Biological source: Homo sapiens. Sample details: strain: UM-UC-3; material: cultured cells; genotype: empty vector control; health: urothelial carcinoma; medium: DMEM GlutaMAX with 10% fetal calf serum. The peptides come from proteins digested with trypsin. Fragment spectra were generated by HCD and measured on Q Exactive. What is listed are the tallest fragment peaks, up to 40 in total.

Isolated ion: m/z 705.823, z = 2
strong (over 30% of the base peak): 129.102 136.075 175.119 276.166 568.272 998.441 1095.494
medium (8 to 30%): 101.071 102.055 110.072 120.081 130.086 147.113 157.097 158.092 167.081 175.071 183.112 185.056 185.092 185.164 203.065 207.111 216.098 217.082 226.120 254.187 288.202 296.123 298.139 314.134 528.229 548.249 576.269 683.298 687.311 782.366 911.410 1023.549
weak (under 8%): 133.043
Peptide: DSIPSEVDYETR (prob. 99%)
Modifications: none
Elemental formula: C59H91N15O25
Theoretical neutral mass: 1409.6311 Da
Intensity explained: 69%
Bonds covered: 9 of 11
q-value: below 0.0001
Residues the ladder does not order: D1-S2, Y9-E10
Identified fragments:
102.055,E immonium
136.075,Y immonium
157.097,internal PS-CO
158.092,y1-NH3
167.081,internal PS-H2O
175.071,a2
175.119,y1
185.056,b2-H2O
185.092,internal PS
203.065,b2
217.082,internal SE
276.166,y2
296.123,internal PSE-H2O
298.139,b3-H2O
314.134,internal PSE
528.229,internal PSEVD
548.249,y9++
568.272,y4
683.298,y5
782.366,y6
911.410,y7
998.441,y8
1095.494,y9